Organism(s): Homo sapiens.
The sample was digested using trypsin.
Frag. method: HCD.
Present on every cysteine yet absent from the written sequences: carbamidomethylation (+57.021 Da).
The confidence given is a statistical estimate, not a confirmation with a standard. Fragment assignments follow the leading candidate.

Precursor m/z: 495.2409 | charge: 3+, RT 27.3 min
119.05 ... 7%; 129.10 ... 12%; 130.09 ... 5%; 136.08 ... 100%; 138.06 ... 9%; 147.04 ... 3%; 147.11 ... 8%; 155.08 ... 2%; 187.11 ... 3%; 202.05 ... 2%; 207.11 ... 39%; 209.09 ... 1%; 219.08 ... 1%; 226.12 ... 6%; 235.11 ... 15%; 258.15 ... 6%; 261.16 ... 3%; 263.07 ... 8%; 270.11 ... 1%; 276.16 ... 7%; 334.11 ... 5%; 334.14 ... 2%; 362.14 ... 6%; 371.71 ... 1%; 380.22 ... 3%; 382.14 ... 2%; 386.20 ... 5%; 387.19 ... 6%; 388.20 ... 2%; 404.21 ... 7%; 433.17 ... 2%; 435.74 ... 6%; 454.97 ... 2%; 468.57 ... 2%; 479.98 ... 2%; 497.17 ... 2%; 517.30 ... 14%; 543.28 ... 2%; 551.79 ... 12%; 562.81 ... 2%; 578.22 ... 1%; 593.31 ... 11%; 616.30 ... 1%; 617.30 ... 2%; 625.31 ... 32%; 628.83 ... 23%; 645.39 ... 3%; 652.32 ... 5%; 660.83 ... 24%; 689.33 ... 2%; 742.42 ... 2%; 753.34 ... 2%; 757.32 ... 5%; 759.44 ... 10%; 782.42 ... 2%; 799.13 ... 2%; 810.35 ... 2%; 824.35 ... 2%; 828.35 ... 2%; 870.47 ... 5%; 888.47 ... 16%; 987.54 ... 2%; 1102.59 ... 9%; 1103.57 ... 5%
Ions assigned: 147.11 = y(1) +K; 276.16 = y(2) +E; 404.21 = y(3) +Q; 517.30 = y(4) +I; 645.39 = y(5) +K; 759.44 = y(6) +N; 380.22 = y(6)^2; 888.47 = y(7) +E; 987.54 = y(8) +V; 1102.59 = y(9) +D; 551.79 = y(9)^2; 625.31 = y(10)^2 +M[Oxidation]; 660.83 = y(11)^2 +A; 235.11 = b(2) +YA; 382.14 = b(3) +M[Oxidation]; 497.17 = b(4) +D; 129.10 = y(1)-18; 130.09 = y(1)-17; 258.15 = y(2)-18; 386.20 = y(3)-18; 387.19 = y(3)-17; 742.42 = y(6)-17; 371.71 = y(6)-17^2; 870.47 = y(7)-18; 435.74 = y(7)-18^2; 543.28 = y(9)-17^2; 593.31 = y(10)-64^2; 616.30 = y(10)-18^2; 628.83 = y(11)-64^2; 652.32 = y(11)-17^2; 433.17 = b(4)-64; 578.22 = b(5)-18; 207.11 = a(2); 219.08 = internal AM[Oxidation]; 263.07 = internal M[Oxidation]D; 334.11 = internal AM[Oxidation]D; 362.14 = internal M[Oxidation]DV; 136.08 = imm Y
Likeliest peptide: YAM[Oxidation]DVENKIQEK, high, 99%
Elemental formula: C63H102N16O23S
Calculated mass: 1482.7024 Da
Precursor mass error: -1.1 ppm
Matched intensity: 85%
Bond coverage: 11 of 11
Protein match: tRNA (cytosine(38)-C(5))-methyltransferase (TRDMT1, O14717)
Position in protein: 197-208
Organism: Homo sapiens
Stretches of unproven order: none